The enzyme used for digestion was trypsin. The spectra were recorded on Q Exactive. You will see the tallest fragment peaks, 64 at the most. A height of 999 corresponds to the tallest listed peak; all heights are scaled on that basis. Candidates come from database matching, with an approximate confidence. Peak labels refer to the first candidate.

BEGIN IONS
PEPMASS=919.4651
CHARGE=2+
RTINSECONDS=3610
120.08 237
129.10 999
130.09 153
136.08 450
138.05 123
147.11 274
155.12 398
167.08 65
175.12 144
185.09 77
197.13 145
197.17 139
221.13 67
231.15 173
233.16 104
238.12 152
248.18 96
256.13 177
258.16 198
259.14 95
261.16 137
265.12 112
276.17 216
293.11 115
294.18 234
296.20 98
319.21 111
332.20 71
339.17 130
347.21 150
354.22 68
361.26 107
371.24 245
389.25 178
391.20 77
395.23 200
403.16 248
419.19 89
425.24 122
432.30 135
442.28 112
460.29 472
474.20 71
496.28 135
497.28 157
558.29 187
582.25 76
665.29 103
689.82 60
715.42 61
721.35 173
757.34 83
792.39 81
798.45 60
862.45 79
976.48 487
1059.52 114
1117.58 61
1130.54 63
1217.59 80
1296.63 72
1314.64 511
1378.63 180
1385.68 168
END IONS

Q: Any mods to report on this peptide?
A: Yes, this peptide carries oxidation on M8.

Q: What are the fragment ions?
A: y1 = 147.11; y2 = 294.18; y3 = 395.23; y4 = 558.29; y5 = 721.35; y6 = 792.39; y8 = 976.48; y12 = 1378.63; y12++ = 689.82; b2 = 276.17; b3 = 389.25; b4 = 460.29; b7 = 715.42; b8 = 862.45; y1-H2O = 129.10; y1-NH3 = 130.09; y9-CH4SO = 1059.52; y12-CH4SO = 1314.64; y13-CH4SO = 1385.68; b2-H2O = 258.16; b2-NH3 = 259.14; b3-H2O = 371.24; b4-H2O = 442.28; b8-CH4SO = 798.45; a2 = 248.18; a3 = 361.26; a4 = 432.30; int PS-H2O = 167.08; int PS = 185.09; int FI-CO = 233.16; int APS-H2O = 238.12; int APS = 256.13; int FI = 261.16; int YT = 265.12; int FIA = 332.20; int PSAM(+15.99) = 403.16; int PSAY = 419.19; int PSAYY = 582.25; imm. F = 120.08; imm. Y = 136.08

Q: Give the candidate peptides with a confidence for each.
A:
1. KFIAPSAM(+15.99)PSAYYTFK [very strong, 99%]